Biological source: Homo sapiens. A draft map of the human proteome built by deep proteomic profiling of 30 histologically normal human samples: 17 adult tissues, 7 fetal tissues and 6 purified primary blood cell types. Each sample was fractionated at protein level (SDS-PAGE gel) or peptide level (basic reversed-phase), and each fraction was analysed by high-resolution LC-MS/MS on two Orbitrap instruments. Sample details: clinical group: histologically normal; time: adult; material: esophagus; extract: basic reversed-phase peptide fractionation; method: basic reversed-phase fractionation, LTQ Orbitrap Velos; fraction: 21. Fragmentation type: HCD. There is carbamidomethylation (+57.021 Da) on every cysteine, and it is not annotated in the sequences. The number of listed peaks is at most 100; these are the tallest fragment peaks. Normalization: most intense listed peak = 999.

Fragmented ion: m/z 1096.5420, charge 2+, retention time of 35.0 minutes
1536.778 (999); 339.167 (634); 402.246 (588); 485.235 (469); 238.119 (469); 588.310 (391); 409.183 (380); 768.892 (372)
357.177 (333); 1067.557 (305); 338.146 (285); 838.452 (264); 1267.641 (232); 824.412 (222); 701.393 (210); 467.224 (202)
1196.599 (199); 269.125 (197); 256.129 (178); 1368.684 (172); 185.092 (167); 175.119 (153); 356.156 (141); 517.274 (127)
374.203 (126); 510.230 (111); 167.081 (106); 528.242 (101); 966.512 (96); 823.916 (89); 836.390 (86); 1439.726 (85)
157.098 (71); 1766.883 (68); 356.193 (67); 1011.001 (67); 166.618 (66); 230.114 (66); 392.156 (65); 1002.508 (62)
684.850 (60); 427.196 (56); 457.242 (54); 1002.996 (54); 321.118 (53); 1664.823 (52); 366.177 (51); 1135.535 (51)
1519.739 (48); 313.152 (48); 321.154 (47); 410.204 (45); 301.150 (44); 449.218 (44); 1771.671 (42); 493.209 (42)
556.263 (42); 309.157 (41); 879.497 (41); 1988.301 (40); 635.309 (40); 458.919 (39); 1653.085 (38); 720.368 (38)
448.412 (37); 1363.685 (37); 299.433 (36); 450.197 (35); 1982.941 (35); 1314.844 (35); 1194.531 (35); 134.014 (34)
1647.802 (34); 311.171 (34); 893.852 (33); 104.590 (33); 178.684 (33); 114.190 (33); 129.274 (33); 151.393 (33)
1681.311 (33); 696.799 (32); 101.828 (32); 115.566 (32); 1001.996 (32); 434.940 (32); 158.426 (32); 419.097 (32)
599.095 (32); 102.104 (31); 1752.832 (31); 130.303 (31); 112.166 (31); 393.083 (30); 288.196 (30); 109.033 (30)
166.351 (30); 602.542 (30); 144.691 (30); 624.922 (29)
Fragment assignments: 175.119: y1 +R, 402.246: y3 +QV, 517.274: y4 +D, 588.310: y5 +A, 701.393: y6 +I, 838.452: y7 +H, 966.512: y8 +Q, 1067.557: y9 +T, 1196.599: y10 +E, 1267.641: y11 +A, 1368.684: y12 +T, 684.850: y12++, 1439.726: y13 +A, 720.368: y13++, 1536.778: y14 +P, 768.892: y14++, 1664.823: y15 +Q, 1011.001: y19++, 269.125: b3 +[Carbamyl]-GAP, 356.156: b4 +S, 427.196: b5 +A, 528.242: b6 +T, 1519.739: y14-NH3, 1647.802: y15-NH3, 823.916: y15-H2O++, 824.412: y15-NH3++, 1001.996: y19-H2O++, 338.146: b4-H2O, 409.183: b5-H2O, 510.230: b6-H2O, 157.098: int PS-CO, 167.081: int PS-H2O, 185.092: int PS, 230.114: int TQ, 238.119: int APS-H2O, 256.129: int APS, 301.150: int ATQ, 357.177: int PSAT, 485.235: int PSATQ
Best hit: [Carbamyl]-GAPSATQPATAETQHIADQVR (prob. 99%)
Elemental formula: C90H146N30O34; Intensity explained: 71%; Source protein: Cystatin-B (CSTB, P04080); Residues: 4-24; Protein's organism: Homo sapiens